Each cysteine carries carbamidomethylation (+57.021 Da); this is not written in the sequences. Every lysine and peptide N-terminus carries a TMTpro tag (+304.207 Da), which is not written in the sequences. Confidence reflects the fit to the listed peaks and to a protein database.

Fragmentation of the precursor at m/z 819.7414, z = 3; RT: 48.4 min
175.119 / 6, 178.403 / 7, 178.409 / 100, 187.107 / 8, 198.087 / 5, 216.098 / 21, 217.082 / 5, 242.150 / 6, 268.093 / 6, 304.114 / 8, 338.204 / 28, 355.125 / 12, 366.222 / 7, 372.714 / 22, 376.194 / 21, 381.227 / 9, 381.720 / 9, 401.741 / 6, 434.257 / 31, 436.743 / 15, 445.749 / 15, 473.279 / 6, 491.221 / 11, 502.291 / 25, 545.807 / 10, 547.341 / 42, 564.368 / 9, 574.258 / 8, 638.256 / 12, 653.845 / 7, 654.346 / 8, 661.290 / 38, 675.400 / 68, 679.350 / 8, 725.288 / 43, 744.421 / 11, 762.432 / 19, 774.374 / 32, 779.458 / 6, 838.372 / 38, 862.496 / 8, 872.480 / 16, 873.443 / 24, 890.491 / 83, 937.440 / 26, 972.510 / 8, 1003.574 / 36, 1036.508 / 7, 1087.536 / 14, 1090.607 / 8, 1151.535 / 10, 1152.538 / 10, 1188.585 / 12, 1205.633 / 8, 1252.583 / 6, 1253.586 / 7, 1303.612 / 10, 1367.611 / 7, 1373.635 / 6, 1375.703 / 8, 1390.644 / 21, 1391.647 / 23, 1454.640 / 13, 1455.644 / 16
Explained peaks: 175.119 = y1 | 376.194 = y3 | 491.221 = y4 | 638.256 = y5 | 725.288 = y6 | 838.372 = y7 | 937.440 = y8 | 1036.508 = y9 | 1151.535 = y10 | 1252.583 = y11 | 1367.611 = y12 | 1454.640 = y13 | 434.257 = b1 | 547.341 = b2 | 675.400 = b3 | 762.432 = b4 | 890.491 = b5 | 1003.574 = b6 | 1090.607 = b7 | 1205.633 = b8 | 574.258 = y5-CH4SO | 661.290 = y6-CH4SO | 774.374 = y7-CH4SO | 873.443 = y8-CH4SO | 972.510 = y9-CH4SO | 1087.536 = y10-CH4SO | 1188.585 = y11-CH4SO | 1303.612 = y12-CH4SO | 1390.644 = y13-CH4SO | 744.421 = b4-H2O | 872.480 = b5-H2O | 862.496 = a5 | 198.087 = internal QS-H2O | 216.098 = internal QS | 217.082 = internal DT | 242.150 = internal LQ | 304.114 = internal SDT | 1152.538 = y10+i | 1253.586 = y11+i | 1391.647 = y13-CH4SO+i | 1455.644 = y13+i
Peptide matches:
1) ELQSQISDTS[Formyl]VVLSM[Oxidation]DNSR: 90%
Modifications: formylation on S10 and oxidation on M15 | Chemical formula: C94[13C]7H170N26[15N]2O40S | Mass error: -0.1 ppm | Cleavages seen: 17 of 18 | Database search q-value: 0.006 | Neutral mass: 2456.202 Da

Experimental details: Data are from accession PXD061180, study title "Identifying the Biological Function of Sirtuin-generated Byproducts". The biological material was derived from Homo sapiens. Sample conditions: strain: HCT116; material: cell lysate; extract: soluble fraction after 48-58 °C heat gradient; multiplexed treatments: water control, O-acetyl-ADP-ribose, ADP-ribose, nicotinamide, NAD, AMP (1 mM each). Cleavage enzyme: trypsin. Measured on Orbitrap Fusion Lumos (HCD).